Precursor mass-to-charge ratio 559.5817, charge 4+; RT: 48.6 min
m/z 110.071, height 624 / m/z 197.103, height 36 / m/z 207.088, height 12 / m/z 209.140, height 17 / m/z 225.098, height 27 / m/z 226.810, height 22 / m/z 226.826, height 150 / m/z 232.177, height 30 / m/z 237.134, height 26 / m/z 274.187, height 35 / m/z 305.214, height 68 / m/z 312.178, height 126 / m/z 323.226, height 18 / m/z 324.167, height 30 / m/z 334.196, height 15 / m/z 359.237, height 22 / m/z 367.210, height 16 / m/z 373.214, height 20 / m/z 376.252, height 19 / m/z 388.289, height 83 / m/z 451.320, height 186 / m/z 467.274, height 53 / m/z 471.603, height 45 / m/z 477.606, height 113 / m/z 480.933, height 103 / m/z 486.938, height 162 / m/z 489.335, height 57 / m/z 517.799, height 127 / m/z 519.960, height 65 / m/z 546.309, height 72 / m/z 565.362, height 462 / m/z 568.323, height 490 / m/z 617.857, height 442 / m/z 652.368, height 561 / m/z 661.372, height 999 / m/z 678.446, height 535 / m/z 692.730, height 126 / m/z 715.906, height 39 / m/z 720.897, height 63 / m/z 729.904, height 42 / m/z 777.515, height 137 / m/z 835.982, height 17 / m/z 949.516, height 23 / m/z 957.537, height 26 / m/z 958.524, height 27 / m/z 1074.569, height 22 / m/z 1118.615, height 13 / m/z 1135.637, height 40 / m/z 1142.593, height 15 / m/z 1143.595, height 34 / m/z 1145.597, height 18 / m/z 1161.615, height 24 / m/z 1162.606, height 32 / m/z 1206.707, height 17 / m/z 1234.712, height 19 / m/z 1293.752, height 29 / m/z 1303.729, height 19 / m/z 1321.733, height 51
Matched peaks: y1 = 451.320 | y2 = 565.362 | y3 = 678.446 | y4 = 777.515 | b6^2 = 467.274 | b7^2 = 517.799 | b8 = 1135.637 | b8^2 = 568.323 | b9 = 1234.712 | b9^2 = 617.857 | b10 = 1321.733 | b10^2 = 661.372 | b11^2 = 729.904 | b11^3 = 486.938 | b12^3 = 519.960 | b13^2 = 835.982 | b8-NH3 = 1118.615 | b10-H2O = 1303.729 | b10-H2O^2 = 652.368 | b11-H2O^2 = 720.897 | a9 = 1206.707 | a10 = 1293.752 | SH-CO internal = 197.103 | SH-H2O internal = 207.088 | HV-CO internal = 209.140 | SH internal = 225.098 | HV internal = 237.134 | VSH internal = 324.167 | immonium H = 110.071 | cleaved tag = 305.214
Call: [TMTpro]-RANVSTTTVSHVINK[TMTpro]
Reliability: 99%
Elemental formula: C84[13C]14H169N25[15N]4O29
Calculated monoisotopic mass: 2234.2992 Da
Explained intensity: 80%
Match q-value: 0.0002
Precursor neutral mass: 2234.298 Da
Residues the ladder does not order: R1-T6

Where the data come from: Peptides were produced with trypsin as the protease. Spectra were acquired on Orbitrap Fusion Lumos.